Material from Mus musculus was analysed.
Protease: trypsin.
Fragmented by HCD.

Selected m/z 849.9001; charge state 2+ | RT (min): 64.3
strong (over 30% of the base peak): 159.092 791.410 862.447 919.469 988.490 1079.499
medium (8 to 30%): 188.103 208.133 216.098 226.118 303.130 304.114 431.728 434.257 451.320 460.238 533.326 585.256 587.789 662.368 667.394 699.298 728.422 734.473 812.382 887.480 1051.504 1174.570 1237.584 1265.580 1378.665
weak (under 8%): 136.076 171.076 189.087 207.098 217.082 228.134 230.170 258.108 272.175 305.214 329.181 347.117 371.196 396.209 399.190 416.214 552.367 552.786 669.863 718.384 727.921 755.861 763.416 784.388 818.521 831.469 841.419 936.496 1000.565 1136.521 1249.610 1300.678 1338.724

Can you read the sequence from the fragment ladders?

The neutral mass is 1697.786 Da for the 2+ precursor at m/z 849.9001.

The b series goes from the N-terminus, and its starting value is a proton (1.007):
b1 434.257: +433.250 = E with the terminal +304.21
b2 533.326: +99.069 = V
b3 662.368: +129.042 = E
b4 791.410: +129.042 = E
b5 862.447: +71.037 = A
b6 919.469: +57.022 = G
b7 1079.499: +160.030 = C(+57.02)
b8 1265.580: +186.081 = W
b9 1378.665: +113.085 = L/I
Delta (MH+ - H2O - last b): 302.12 = residues left unassigned

These singly charged ions give only part of the sequence: [TMTpro]-EVEEAGC[Carbamidomethyl]WL[302.12 Da]. Leu and Ile weigh the same, so both are written L.

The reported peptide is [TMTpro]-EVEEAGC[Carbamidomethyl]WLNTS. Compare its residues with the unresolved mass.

Gap 302.12 -> NTS (302.123)
The peptide's calculated mass is 1697.789 Da.

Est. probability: 99%
Fragment assignments:
| m/z | ion |
|---|---|
| 207.098 | y2 |
| 434.257 | b1 |
| 533.326 | b2 |
| 662.368 | b3 |
| 791.410 | b4 |
| 862.447 | b5 |
| 919.469 | b6 |
| 1079.499 | b7 |
| 1265.580 | b8 |
| 1378.665 | b9 |
| 189.087 | y2-H2O |
| 303.130 | y3-H2O |
| 304.114 | y3-NH3 |
| 416.214 | y4-H2O |
| 763.416 | a4 |
| 1051.504 | a7 |
| 1237.584 | a8 |
| 188.103 | int. NT-CO |
| 216.098 | int. NT |
| 228.134 | int. LN |
| 258.108 | int. EAG |
| 329.181 | int. LNT |
| 347.117 | int. C[Carbamidomethyl]W |
| 159.092 | imm W |
| 305.214 | whole tag |